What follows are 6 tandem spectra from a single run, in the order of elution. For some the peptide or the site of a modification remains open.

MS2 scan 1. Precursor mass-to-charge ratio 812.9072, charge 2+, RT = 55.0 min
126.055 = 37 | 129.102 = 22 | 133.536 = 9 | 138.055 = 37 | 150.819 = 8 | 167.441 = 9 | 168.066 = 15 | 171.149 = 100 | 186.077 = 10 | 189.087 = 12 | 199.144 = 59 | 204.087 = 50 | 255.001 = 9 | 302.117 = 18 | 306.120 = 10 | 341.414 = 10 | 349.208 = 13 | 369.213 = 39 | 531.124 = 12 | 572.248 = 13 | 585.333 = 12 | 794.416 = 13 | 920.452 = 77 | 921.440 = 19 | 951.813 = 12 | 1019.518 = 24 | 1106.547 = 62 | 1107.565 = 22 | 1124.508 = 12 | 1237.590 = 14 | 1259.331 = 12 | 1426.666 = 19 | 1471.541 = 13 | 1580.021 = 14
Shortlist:
1. VVSTMSVGYDHVTTK selected as M+1 (0.99)
Bond coverage: 7 of 14 | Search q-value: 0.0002 | Taxon: Nematostella vectensis
Fragment assignments: y3+ +TTK 349.208, y5+ +HV 585.333, y8+ +GYD 920.452, y9+ +V 1019.518, y10+ +S 1106.547, y11+ +M 1237.590, b2+ +VV 199.144, y1-H2O+ 129.102, b4-H2O+ 369.213, a2+ 171.149, int ST 189.087

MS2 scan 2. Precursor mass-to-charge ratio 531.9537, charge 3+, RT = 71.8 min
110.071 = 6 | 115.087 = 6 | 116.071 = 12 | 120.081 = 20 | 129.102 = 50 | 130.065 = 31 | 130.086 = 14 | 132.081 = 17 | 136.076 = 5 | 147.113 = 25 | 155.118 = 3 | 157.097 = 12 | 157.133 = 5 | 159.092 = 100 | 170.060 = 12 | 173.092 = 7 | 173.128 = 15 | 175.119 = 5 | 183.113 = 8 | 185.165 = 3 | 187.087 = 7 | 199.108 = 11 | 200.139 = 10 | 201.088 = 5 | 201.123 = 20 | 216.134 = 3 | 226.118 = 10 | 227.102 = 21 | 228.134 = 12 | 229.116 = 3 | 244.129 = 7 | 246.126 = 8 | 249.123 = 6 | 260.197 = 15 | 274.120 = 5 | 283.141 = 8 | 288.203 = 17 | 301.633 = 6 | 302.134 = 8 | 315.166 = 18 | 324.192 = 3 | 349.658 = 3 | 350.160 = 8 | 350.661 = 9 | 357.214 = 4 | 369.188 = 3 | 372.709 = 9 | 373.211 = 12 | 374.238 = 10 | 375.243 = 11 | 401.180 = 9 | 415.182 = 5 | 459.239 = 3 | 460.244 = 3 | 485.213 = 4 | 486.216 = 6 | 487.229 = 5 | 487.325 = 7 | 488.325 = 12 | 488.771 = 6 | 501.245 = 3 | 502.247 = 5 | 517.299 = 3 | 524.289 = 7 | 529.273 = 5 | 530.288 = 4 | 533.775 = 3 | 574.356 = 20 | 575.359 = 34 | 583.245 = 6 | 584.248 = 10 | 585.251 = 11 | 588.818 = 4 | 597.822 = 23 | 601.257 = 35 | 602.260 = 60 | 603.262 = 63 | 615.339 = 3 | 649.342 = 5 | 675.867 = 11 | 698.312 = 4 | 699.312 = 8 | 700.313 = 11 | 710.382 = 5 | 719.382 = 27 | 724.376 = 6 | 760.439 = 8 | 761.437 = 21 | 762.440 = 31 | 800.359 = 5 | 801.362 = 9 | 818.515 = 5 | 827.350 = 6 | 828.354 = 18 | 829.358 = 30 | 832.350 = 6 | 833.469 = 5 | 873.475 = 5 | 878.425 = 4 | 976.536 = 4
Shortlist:
1. [Carbamyl]-LSGVFAPRPSTGPHK (0.35)
2. another sequence or form (0.65)
Fragment assignments: y1+ +K 147.113, y9+ 976.536, y9++ 488.771, y10++ +A 524.289, y11++ +F 597.822, y13++ +GV 675.867, y14++ +S 719.382, b1+ +[Carbamyl]-L 157.097, b2+ +S 244.129, b14++ 724.376, y1-NH3+ 130.086, y11-H2O++ 588.818, y14-H2O++ 710.382, b2-H2O+ 226.118, b3-H2O+ 283.141, b5-H2O+ 529.273, a1+ 129.102, a2+ 216.134, immonium H 110.071, immonium F 120.081

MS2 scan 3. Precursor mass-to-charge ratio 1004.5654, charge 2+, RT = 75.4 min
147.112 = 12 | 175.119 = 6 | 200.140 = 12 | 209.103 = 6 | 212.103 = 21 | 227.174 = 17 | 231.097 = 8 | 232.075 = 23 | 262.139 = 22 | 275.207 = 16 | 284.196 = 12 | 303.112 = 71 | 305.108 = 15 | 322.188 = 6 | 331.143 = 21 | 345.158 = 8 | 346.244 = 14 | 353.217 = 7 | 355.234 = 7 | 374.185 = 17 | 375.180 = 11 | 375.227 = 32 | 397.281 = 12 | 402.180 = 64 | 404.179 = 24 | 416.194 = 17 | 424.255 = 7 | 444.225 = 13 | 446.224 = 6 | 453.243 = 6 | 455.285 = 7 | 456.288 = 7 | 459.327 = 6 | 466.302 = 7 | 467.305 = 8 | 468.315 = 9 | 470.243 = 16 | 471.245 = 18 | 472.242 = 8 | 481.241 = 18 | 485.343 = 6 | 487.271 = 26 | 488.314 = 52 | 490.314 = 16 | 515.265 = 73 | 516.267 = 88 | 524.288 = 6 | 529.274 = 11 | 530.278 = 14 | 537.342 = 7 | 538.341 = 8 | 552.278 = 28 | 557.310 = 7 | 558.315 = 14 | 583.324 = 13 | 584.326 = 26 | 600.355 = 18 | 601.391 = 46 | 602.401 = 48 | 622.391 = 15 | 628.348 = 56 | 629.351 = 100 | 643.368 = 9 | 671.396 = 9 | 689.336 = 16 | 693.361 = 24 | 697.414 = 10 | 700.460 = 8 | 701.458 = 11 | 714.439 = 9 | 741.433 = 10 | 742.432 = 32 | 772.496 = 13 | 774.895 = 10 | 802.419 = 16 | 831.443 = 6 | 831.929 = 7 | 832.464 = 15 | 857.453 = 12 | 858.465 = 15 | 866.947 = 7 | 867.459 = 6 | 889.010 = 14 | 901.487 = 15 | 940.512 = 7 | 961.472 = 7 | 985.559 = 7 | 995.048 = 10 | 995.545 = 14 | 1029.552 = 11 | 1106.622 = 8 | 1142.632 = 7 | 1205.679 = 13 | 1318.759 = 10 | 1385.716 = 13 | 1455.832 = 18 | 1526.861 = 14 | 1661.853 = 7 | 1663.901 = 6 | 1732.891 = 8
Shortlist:
1. TEIHAHLVQLQDYLAKK selected as M+1 (0.90)
Bond coverage: 14 of 16 | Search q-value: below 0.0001 | Taxon: Nematostella vectensis
Fragment assignments: y1+ +K 147.112, y2+ +K 275.207, y3+ +A 346.244, y4+ +L 459.327, y5+ +Y 622.391, y9+ 1106.622, y10+ +V 1205.679, y11+ +L 1318.759, y12+ +H 1455.832, y13+ +A 1526.861, y14++ +H 832.464, y15++ +I 889.010, b2+ +TE 231.097, b4+ +IH 481.241, b5+ +A 552.278, b6+ +H 689.336, b7+ +L 802.419, b8+ +V 901.487, b9+ +Q 1029.552, b10+ +L 1142.632, b12+ +QD 1385.716, b12++ 693.361, b13++ +Y 774.895, b14+ +L 1661.853, b14++ 831.443, b15+ +A 1732.891, b15++ 866.947, a4+ 453.243, p-H2O++ 995.048, p-NH3++ 995.545, int IHA 322.188

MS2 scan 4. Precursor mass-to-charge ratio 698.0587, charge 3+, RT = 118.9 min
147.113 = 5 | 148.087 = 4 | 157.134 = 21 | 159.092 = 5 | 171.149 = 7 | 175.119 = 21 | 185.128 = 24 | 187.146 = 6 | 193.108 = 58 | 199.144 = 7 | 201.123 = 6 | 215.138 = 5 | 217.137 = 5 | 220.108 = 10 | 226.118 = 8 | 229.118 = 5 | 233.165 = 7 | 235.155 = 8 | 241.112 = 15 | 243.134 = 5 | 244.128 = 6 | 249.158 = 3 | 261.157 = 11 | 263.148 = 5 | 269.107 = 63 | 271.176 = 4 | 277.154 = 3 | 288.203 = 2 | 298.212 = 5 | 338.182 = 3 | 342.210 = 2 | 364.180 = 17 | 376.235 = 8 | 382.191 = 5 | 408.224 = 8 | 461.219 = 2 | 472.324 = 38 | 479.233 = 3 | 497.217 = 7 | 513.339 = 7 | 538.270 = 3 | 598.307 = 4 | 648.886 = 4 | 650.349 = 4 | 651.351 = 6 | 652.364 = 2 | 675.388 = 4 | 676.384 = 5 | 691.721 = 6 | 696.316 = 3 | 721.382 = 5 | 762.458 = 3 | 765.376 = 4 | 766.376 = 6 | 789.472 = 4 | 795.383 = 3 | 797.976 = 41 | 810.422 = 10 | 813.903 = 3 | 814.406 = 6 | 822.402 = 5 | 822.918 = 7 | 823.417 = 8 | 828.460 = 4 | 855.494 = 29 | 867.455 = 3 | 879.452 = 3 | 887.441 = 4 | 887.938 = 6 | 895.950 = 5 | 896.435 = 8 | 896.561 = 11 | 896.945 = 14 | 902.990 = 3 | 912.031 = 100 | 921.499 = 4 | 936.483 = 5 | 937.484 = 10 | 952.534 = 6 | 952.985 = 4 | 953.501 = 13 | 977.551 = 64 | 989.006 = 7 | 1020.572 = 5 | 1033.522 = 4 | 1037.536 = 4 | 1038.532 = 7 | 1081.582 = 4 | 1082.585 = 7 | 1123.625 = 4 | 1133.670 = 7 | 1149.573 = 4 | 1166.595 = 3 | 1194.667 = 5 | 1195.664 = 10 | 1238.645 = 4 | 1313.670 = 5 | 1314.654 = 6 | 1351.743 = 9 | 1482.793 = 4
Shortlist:
1. HMLDAQVMLRPLVDIALR selected as M+1 (0.99)
Bond coverage: 11 of 17 | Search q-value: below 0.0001 | Taxon: Nematostella vectensis
Fragment assignments: y1+ +R 175.119, y2+ +L 288.203, y4+ +IA 472.324, y8+ 896.561, y13++ 762.458, y14++ +A 797.976, y15++ +D 855.494, y16++ +L 912.031, y17++ +M 977.551, b2+ +HM 269.107, b3+ +L 382.191, b4+ +D 497.217, b6+ +AQ 696.316, b7+ +V 795.383, b10++ +MLR 598.307, b14++ 810.422, y2-NH3+ 271.176, y3-NH3+ 342.210, b3-H2O+ 364.180, a2+ 241.112, p-H2O+++ 691.721, int IA-CO 157.134, int IA 185.128, int LD-CO 201.123, int LD 229.118, int IAL 298.212

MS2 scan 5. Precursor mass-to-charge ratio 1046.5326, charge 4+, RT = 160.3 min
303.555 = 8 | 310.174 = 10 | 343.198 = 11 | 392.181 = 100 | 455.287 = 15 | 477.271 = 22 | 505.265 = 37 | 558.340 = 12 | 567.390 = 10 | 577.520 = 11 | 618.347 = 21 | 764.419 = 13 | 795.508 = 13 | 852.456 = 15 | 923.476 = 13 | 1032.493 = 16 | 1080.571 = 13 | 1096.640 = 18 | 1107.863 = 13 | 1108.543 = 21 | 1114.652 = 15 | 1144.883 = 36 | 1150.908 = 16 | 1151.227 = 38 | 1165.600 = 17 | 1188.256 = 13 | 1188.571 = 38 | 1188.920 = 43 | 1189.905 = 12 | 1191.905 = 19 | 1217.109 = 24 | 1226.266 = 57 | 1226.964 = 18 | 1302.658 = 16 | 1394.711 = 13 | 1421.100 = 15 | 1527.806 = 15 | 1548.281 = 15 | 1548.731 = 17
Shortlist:
1. IYDIILQNLSDMSELHSVEDDLELTKEIAAQTLEYK selected as M+3 (0.55)
2. another sequence or form (0.45)
Fragment assignments: y2+ +YK 310.174, y7+ 852.456, y8+ +A 923.476, y10+ +EI 1165.600, y29+++ 1107.863, y31+++ +LQ 1188.256, b3+ +IYD 392.181, b4+ +I 505.265, b5+ +I 618.347, a4+ 477.271, int QTL 343.198, int DIIL 455.287

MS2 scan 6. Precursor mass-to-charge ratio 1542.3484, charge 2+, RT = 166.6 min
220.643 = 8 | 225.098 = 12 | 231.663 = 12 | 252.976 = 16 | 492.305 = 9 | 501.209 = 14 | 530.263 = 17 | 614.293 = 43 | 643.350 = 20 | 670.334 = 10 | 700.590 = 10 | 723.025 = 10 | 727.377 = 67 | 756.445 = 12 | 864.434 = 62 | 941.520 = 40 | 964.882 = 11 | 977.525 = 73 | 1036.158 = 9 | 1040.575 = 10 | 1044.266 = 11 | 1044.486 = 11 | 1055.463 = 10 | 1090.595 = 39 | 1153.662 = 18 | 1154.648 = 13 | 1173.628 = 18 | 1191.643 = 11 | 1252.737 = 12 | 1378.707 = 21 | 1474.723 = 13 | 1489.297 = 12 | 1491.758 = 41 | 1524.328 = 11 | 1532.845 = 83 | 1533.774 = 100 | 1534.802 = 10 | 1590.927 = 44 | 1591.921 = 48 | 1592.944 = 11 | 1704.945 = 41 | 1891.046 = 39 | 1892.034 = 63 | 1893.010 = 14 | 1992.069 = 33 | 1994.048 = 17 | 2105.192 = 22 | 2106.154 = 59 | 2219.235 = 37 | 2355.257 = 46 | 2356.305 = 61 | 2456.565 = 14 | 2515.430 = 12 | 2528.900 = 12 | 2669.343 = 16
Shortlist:
1. HSFEIIHLLTGENPLQVLVNAIINSGPR selected as M+2 (0.75)
2. HSFEIIHLLTGENPLQ[Deamidated]VLVNAIINSGPR selected as M+1 (0.20)
The 1 Da shift has two readings: isotope or deamidation.
Taxon: Nematostella vectensis
Fragment assignments under the best match: y5+ 530.263, y6+ +I 643.350, y7+ +I 756.445, y9+ +NA 941.520, y10+ +V 1040.575, y11+ +L 1153.662, y12+ +V 1252.737, y15+ +PLQ 1590.927, y16+ +N 1704.945, y18+ +GE 1891.046, y19+ +T 1992.069, y20+ +L 2105.192, b2+ +HS 225.098, b4+ +FE 501.209, b5+ +I 614.293, b6+ +I 727.377, b7+ +H 864.434, b8+ +L 977.525, b9+ +L 1090.595, b10+ +T 1191.643, b13+ +GEN 1491.758, b10-H2O+ 1173.628, b13-NH3+ 1474.723, b21-H2O++ 1154.648, p-NH3++ 1532.845, y15+ isotope 1591.921, y18+ isotope 1892.034

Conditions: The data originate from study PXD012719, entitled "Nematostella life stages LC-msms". Sample from Nematostella vectensis. Proteolytic enzyme: trypsin. Spectra were recorded on Q Exactive using HCD fragmentation.